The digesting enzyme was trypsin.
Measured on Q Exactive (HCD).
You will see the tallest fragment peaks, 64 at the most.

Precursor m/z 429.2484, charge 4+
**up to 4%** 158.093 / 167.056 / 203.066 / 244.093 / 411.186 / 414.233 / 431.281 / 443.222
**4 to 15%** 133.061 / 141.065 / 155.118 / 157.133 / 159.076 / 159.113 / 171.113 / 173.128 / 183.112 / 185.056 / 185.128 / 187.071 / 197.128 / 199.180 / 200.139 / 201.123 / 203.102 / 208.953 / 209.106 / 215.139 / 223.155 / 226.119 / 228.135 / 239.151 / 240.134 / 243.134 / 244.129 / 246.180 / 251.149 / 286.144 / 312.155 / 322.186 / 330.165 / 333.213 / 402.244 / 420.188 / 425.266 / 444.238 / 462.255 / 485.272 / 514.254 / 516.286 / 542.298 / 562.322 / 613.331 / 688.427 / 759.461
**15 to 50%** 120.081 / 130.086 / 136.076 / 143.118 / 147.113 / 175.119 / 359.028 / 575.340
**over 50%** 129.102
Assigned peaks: 147.113 y1, 246.180 y2, 333.213 y3, 462.255 y4, 575.340 y5, 688.427 y6, 759.461 y7, 171.113 b2, 542.298 b5, 613.331 b6, 129.102 y1-H2O, 130.086 y1-NH3, 143.118 a2, 312.155 internal LES-H2O, 330.165 internal LES, 414.233 internal KAVD, 443.222 internal ADQK
Top hit: VADQKAVDKAILESVK
Confidence: 99%
PTMs: none
Error: -1.6 ppm
Intensity explained: 41%
Bonds covered: 10 of 15
Order not fixed by the main ion series: V1-A2, D3-K5, V7-K9